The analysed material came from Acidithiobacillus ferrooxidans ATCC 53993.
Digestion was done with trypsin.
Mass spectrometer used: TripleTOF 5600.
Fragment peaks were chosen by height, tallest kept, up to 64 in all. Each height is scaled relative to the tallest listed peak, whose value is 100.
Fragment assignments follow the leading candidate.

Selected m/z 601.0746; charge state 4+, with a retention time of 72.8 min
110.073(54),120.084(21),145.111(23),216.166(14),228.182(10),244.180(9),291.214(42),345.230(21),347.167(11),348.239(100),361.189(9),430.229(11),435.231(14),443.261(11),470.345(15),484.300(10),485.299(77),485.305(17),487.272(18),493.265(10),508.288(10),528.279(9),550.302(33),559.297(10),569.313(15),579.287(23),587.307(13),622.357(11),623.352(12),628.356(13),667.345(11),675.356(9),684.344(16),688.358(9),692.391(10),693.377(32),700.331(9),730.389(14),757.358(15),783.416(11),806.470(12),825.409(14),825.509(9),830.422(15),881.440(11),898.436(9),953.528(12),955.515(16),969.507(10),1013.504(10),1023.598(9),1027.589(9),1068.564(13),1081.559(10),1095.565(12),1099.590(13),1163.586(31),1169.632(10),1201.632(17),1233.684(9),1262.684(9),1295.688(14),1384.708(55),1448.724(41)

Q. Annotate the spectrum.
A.
291.214	y1 +K(itraq4)
348.239	y2 +G
485.299	y3 +H
622.357	y4 +H
693.377	y5 +A
806.470	y6 +L
953.528	y7 +F
1068.564	y8 +D
1295.688	y11 +GVA
692.391	b4
1163.586	b9
1262.684	b10 +V
667.345	b11++ +A
1448.724	b12 +D
675.356	b4-NH3
1099.590	b9-CH4SO
881.440	b15-H2O++
110.073	imm H

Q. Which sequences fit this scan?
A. (itraq4)-AGM(ox)K(itraq4)PTSEGVADFLAHHGK(itraq4)
Match probability: 99%

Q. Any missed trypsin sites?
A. Zero.

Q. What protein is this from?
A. Thioredoxin peroxidase (DN052_02080, A0A2W1KHJ0), residues 180 to 198; number of other genes with the same peptide: 1.

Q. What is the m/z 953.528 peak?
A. The ion at m/z 953.528 is y7, corresponding to the last 7 residues (FLAHHGK), charge 1+.

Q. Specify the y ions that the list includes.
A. y1, y2, y3, y4, y5, y6, y7, y8 and y11.